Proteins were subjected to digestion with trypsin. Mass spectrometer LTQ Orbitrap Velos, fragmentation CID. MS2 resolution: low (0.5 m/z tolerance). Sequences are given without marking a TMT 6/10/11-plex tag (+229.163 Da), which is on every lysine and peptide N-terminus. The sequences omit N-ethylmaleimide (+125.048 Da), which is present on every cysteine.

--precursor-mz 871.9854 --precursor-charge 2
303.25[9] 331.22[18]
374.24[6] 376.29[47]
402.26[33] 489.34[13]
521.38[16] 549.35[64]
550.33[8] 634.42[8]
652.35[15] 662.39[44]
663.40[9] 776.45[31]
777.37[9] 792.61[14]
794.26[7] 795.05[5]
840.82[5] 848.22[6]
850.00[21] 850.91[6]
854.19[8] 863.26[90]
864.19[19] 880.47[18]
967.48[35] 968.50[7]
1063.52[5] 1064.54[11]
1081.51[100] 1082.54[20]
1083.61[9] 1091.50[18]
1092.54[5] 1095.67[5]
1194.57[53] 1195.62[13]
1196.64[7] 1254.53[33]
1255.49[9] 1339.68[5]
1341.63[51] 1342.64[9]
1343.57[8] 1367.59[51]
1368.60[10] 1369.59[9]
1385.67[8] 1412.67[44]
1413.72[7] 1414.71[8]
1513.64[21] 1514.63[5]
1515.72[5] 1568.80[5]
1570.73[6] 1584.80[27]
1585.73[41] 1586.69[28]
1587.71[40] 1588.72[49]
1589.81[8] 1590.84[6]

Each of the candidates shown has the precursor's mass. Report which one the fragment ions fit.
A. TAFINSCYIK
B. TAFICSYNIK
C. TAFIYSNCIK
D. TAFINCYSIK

Best fit: A
Count the b and y ions that match: 18 for A, 12 for B, 12 for C and 14 for D.

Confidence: confident, 99%
Labelled peaks:
- 303.25: a1
- 331.22: b1
- 374.24: a2
- 376.29: y1
- 402.26: b2
- 489.34: y2
- 521.38: a3
- 549.35: b3
- 550.33: b3 isotope
- 652.35: y3
- 662.39: b4
- 663.40: b4 isotope
- 776.45: b5
- 777.37: b5 isotope
- 863.26: precursor-H2O++
- 880.47: y4
- 967.48: y5
- 968.50: y5 isotope
- 1064.54: y6-NH3
- 1081.51: y6
- 1082.54: y6 isotope
- 1091.50: b7
- 1092.54: b7 isotope
- 1194.57: y7
- 1195.62: y7 isotope
- 1254.53: b8
- 1255.49: b8 isotope
- 1339.68: a9
- 1341.63: y8
- 1342.64: y8 isotope
- 1367.59: b9
- 1368.60: b9 isotope
- 1412.67: y9
- 1413.72: y9 isotope